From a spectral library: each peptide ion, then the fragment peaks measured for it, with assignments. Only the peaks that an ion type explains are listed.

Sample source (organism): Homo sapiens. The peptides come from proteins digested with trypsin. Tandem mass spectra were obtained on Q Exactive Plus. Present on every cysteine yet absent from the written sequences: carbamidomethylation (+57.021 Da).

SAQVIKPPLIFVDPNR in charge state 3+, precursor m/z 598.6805
	120.0806 <19> <imm. F>
	131.0811 <14> <a2>
	159.0759 <10> <b2>
	175.1184 <14> <y1>
	219.1488 <3> <internal FV-CO>
	228.1327 <3> <internal QV>
	242.1833 <2> <internal IK>
	247.1445 <3> <internal FV>
	287.1339 <19> <b3>
	323.2081 <3> <internal KPP>
	386.2125 <100> <y3>
	436.2910 <4> <internal IKPP>
	499.2859 <5> <b5>
	501.2393 <12> <y4>
	584.3299 <29> <y10++>
	600.3085 <13> <y5>
	747.3745 <33> <y6>
	860.4620 <11> <y7>
	934.5681 <12> <b9>
	1167.6451 <12> <y10>
How sure: 99%

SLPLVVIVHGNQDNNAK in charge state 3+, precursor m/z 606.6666
	129.1018 <24> <y1-H2O>
	147.1121 <10> <y1>
	171.1493 <7> <internal VV-CO>
	173.1279 <100> <a2>
	183.1487 <88> <internal LP-CO>
	185.1651 <6> <internal LV-CO>
	199.1437 <20> <internal VV>
	201.1224 <9> <b2>
	211.1431 <68> <internal LP>
	213.1593 <10> <internal LV>
	218.1476 <6> <y2>
	310.2114 <29> <internal PLV>
	312.2276 <27> <internal LVV>
	409.2795 <19> <internal PLVV>
	499.2229 <40> <y9++>
	522.3599 <19> <internal PLVVI>
	548.7593 <13> <y10++>
	621.4268 <9> <internal PLVVIV>
	654.8342 <33> <y12++>
	704.3671 <88> <y13++>
	760.9091 <35> <y14++>
	860.3812 <63> <y8>
	997.4414 <64> <y9>
	1096.5048 <39> <y10>
How sure: 99%